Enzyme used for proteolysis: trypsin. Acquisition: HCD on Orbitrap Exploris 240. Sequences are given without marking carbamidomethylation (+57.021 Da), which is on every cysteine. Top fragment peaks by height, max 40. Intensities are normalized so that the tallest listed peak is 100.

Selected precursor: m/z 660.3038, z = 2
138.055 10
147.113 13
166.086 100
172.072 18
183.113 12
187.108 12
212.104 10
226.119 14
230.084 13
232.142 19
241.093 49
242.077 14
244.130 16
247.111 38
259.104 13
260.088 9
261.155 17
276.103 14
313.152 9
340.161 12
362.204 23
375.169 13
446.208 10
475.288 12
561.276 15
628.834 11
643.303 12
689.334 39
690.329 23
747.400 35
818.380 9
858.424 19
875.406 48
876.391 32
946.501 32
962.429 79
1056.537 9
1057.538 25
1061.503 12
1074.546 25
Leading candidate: NGSVSGEGATNNGR (prob. 0.99)
Chemical formula: C49H82N20O23
Theoretical neutral mass: 1318.5862 Da
Error: +5.2 ppm
Cleavages seen: 8 of 13
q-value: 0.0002
Neutral mass: 1318.593 Da
Ions assigned: 172.07 [b2] | 226.12 [internal GSV-18] | 232.14 [y2] | 241.09 [b3-18] | 242.08 [b3-17] | 244.13 [internal GSV] | 259.10 [b3] | 340.16 [b4-18] | 561.28 [y5] | 689.33 [y7] | 818.38 [y8] | 875.41 [y9] | 962.43 [y10] | 1061.50 [y11]
Further peaks fit a co-eluting peptide: VM(+15.99)QAQGSQLTNK, charge 2, m/z 660.83; its peaks: 147.11 [y1] | 247.11 [b2] | 261.16 [y2] | 362.20 [y3] | 375.17 [b3] | 446.21 [b4] | 475.29 [y4] | 747.40 [y7] | 946.50 [y9]